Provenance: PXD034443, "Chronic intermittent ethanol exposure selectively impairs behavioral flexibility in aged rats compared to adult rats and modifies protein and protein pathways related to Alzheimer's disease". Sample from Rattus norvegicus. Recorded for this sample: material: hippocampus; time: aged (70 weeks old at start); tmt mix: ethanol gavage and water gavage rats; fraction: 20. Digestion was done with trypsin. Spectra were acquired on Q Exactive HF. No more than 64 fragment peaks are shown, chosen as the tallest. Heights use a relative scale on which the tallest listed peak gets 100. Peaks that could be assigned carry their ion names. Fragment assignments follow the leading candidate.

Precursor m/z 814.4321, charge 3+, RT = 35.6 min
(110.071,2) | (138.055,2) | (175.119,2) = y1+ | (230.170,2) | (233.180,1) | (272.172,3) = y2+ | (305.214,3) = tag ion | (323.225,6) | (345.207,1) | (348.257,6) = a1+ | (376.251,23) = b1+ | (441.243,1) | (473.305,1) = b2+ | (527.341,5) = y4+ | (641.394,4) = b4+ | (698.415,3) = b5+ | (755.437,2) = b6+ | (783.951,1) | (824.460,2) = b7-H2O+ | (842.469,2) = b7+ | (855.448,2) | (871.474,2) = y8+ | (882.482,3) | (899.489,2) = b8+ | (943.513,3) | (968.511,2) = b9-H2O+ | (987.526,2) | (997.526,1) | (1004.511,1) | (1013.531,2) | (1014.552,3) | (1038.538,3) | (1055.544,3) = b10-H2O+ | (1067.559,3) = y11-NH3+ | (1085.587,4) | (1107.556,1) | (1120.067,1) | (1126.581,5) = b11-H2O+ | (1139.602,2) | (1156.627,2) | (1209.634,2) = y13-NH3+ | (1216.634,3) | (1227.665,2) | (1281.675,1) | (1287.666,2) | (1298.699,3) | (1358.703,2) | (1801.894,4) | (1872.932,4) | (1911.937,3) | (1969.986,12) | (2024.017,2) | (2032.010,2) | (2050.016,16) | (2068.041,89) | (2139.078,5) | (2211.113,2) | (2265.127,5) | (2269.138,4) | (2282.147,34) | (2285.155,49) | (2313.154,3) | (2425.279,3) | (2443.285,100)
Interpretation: [TMTpro]-APPAGGSGSSAAAAAAAGGTEVRPR
Assignment confidence: 99%
Mods: a TMTpro tag on the N-terminus | Formula: C95[13C]7H170N32[15N]2O35 | Mass error: +0.1 ppm | Intensity explained: 16% | Cleavages seen: 11 of 24 | Observed mass: 2440.274 Da | Order not fixed by the main ion series: P3-A4, S9-A17, G18-E21, V22-R23